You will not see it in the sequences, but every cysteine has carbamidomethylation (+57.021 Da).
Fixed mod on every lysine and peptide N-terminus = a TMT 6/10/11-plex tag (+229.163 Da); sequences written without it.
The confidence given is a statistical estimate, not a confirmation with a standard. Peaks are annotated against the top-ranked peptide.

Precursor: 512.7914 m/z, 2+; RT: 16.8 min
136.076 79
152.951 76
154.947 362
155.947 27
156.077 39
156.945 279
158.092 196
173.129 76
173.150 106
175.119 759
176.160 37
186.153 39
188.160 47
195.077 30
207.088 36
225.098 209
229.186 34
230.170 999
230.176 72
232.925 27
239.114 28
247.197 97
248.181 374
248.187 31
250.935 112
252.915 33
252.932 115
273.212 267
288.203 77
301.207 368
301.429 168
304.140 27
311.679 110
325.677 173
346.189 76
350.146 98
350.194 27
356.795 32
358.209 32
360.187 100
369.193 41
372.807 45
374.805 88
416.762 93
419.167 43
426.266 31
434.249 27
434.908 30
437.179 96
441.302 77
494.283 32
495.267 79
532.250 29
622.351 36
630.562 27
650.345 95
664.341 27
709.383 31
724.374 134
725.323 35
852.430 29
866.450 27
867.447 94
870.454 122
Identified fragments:
ion	m/z
y1	175.119
y2	288.203
y6	724.374
b1	301.207
b4	650.345
b4++	325.677
b5++	369.193
y1-NH3	158.092
y3-NH3	358.209
y4-H2O	494.283
b5-H2O++	360.187
a1	273.212
a4	622.351
int. PDH	350.146
int. PDHS	437.179
cleaved tag	230.170
Candidate peptides:
  APDHSLR: 0.80
Measured neutral mass: 1023.568 Da

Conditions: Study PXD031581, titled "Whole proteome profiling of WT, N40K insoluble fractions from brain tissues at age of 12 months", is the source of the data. Origin (species): Mus musculus. Conditions of this sample: run type: fraction series; material: hippocampus; time: 12 months of age; extract: RIPA-insoluble fraction (8 M urea, 2% SDS); tmt mix: wild type and N40K transgenic; fraction: 28. The peptides result from digestion with trypsin. Mass spectrometer Q Exactive HF, fragmentation HCD.